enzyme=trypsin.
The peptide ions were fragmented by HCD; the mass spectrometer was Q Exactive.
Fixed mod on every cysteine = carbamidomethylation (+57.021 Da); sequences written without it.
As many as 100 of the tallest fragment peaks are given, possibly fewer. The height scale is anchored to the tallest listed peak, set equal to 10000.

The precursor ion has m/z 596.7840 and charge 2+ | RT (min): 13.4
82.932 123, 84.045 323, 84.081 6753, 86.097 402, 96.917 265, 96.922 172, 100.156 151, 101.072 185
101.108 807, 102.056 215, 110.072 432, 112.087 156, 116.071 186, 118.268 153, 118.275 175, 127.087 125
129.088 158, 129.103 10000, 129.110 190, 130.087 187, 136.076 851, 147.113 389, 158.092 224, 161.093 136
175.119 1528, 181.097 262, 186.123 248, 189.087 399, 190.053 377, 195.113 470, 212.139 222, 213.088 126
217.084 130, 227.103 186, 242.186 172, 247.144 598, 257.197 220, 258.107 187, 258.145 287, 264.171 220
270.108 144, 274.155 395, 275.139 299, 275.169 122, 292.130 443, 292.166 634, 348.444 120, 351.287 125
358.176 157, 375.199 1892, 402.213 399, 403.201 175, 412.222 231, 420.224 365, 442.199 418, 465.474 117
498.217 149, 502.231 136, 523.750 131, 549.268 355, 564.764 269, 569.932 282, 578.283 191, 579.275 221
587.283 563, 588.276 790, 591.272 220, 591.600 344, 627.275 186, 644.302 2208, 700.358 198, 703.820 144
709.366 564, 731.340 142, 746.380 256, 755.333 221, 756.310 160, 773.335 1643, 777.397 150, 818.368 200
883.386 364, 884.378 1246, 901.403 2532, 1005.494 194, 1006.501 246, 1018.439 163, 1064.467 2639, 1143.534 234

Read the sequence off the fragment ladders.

Since the precursor at m/z 596.7840 has charge 2+, its neutral mass is 1191.553 Da.

y series, C-terminal end first, starting from the mass of water plus a proton (19.018):
y1 175.119: +156.101 = R
y3 375.199: +200.080 = a gap that could be A + E
y5 587.283: +212.084 = a gap that could be D + P
y6 644.302: +57.019 = G
y8 901.403: +257.101 = a gap that could be A + W, or C(+57.02) + P, or E + Q
y9 1064.467: +163.064 = Y
Taking the last y ion from MH+ leaves 128.09 = K

With a proton (1.007) as the starting point, the b ladder from the N-terminus reads:
b2 292.166: +291.159 = a gap that could be K + Y
b3 420.224: +128.058 = Q
b4 549.268: +129.044 = E
b(n) 818.368: +269.100 = an unassigned stretch
b(n) 1018.439: +200.071 = a gap that could be A + E
Between the last b ion and the whole peptide (MH+ - H2O): 156.11 = R

Reading, N- to C-terminus: KYQEG{212.084}{200.071}R (unresolved stretches are given as masses).

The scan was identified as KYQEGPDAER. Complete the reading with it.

PD accounts for the 212.084 gap (calc. 212.080).
AE accounts for the 200.071 gap (calc. 200.080).
Its calculated mass is 1191.552 Da, and the precursor gives 1191.553.

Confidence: high
Peak annotations:
- 84.081: immonium K-NH3
- 1064.467: y9
- 901.403: y8
- 644.302: y6
- 375.199: y3
- 175.119: y1
- 884.378: y8-NH3
- 136.076: immonium Y
- 101.108: a1
- 588.276: parent-NH3²⁺
- 292.166: b2
- 587.283: y5
- 292.130: internal YQ
- 442.199: y8-H2O²⁺
- 402.213: b3-H2O
- 274.155: b2-H2O
- 420.224: b3
- 883.386: y8-H2O
- 549.268: b4
- 84.045: immonium E-H2O
- 275.139: b2-NH3
- 158.092: y1-NH3
- 755.333: y7-H2O
- 264.171: a2
- 102.056: immonium E
- 818.368: b7
- 258.107: internal QE
- 627.275: y6-NH3
- 101.072: immonium Q
- 403.201: b3-NH3
- 1018.439: b9
- 756.310: y7-NH3
- 358.176: y3-NH3
- 112.087: immonium R-NH3
- 270.108: internal GPD
- 213.088: internal PD